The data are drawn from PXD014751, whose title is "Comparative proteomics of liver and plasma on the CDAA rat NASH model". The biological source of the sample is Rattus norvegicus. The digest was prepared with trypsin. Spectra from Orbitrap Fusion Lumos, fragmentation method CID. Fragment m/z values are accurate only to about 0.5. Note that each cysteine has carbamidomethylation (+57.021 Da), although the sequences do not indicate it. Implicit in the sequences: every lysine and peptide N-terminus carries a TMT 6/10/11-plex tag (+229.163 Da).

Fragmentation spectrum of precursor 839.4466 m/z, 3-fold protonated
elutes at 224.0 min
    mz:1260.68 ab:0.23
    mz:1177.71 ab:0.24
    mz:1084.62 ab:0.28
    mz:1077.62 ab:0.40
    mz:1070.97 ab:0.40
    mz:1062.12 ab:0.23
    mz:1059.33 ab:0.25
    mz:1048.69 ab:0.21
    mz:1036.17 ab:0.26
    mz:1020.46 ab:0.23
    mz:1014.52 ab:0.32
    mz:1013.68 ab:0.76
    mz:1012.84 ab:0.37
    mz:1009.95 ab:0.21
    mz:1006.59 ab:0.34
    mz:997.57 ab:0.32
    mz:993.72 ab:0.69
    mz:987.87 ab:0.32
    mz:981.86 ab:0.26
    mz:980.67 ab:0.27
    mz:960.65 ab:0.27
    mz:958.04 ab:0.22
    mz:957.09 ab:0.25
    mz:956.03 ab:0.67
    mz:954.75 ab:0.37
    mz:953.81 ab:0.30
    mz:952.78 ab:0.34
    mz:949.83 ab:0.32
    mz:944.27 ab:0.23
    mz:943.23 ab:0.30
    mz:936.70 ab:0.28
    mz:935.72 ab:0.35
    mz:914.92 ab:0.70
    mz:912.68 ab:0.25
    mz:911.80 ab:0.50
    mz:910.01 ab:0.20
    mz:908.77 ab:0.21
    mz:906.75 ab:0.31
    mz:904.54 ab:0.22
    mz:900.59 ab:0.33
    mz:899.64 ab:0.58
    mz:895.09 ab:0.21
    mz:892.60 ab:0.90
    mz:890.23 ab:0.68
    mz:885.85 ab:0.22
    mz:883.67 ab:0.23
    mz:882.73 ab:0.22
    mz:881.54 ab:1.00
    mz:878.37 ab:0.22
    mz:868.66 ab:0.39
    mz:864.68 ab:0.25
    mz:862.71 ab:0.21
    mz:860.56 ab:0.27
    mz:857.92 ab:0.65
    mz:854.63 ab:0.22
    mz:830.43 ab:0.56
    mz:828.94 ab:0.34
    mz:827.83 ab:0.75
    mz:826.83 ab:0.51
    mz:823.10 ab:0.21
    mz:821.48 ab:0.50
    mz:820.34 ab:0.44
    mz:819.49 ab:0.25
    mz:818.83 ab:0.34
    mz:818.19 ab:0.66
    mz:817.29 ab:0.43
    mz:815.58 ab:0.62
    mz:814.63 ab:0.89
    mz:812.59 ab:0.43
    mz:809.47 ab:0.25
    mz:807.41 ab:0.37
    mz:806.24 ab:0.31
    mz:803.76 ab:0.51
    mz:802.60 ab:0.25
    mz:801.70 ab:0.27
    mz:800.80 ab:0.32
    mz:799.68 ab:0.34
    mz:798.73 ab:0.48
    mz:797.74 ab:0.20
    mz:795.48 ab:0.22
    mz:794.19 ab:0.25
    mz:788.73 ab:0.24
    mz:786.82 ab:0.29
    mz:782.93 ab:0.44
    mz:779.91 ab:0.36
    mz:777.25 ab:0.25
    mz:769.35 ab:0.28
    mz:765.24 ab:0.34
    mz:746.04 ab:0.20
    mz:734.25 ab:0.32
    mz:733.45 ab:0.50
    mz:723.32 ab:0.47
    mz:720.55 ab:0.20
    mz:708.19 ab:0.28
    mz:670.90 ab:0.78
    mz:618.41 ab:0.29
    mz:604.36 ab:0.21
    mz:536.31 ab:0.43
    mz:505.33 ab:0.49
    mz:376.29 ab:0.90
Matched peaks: 376.29 is y(1), 505.33 is y(2), 618.41 is y(3), 733.45 is y(4), 1077.62 is y(7), 818.83 is y(12)^2+, 881.54 is b(5), 1177.71 is b(8), 720.55 is b(10)^2+, 1006.59 is b(15)^2+, 1070.97 is b(16)^2+, 1062.12 is b(16)-H2O^2+, 882.73 is b(5) isotope
Best candidate: LEVYFPAQYVDQTDLEK
Reliability: 99%
Modifications: only the fixed ones
Formula: C111[13C]8H180N22[15N]2O35
Monoisotopic mass: 2515.3252 Da
Precursor mass error: -2.9 ppm
Bonds covered: 7 of 16
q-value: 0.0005
Organism: Rattus norvegicus
Observed mass: 2515.318 Da
Specificity: one end was not made by the enzyme
Residues whose order the peaks leave open: L1-F5, P6-Q8, Y9-V10, D11-T13